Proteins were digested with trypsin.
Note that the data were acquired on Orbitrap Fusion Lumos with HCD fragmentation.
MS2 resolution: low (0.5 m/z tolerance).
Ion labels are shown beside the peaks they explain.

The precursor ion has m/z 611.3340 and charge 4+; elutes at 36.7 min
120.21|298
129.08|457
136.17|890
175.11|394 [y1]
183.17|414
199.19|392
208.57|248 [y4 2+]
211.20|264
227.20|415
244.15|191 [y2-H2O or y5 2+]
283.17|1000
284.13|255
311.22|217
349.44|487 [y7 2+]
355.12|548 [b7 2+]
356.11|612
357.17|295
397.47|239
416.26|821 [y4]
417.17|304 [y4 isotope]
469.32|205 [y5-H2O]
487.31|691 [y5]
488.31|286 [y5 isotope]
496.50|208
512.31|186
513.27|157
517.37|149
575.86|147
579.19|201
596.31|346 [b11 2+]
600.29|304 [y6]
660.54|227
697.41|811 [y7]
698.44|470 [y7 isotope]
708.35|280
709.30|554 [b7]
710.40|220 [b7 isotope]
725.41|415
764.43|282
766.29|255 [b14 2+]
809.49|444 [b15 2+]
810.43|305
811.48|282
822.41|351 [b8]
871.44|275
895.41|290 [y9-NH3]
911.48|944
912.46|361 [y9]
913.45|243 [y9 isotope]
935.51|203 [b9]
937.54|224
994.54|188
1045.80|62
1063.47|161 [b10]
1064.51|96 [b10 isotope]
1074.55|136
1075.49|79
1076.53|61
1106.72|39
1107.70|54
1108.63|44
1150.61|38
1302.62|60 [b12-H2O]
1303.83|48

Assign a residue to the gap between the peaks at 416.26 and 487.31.
Gap of 71.05 observed, consistent with residue mass 71.04 for alanine (A).

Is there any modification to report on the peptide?
No reportable modification.

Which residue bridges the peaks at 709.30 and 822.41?
Observed 113.11, residue mass 113.08, matched to leucine or isoleucine (L/I).

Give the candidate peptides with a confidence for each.
GLSEHNALLQKEPLSQPLAPGSR [0.99]

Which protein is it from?
Voltage-dependent N-type calcium channel subunit alpha-1B (Cacna1b, O55017), residues 2219 to 2241.

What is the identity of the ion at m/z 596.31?
The ion b11 2+ accounts for m/z 596.31: the first 11 residues (GLSEHNALLQK), charge 2+.

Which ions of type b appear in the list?
b7, b8, b9, b10, b11, b14 and b15.

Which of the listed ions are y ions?
y1, y4, y5, y6, y7 and y9.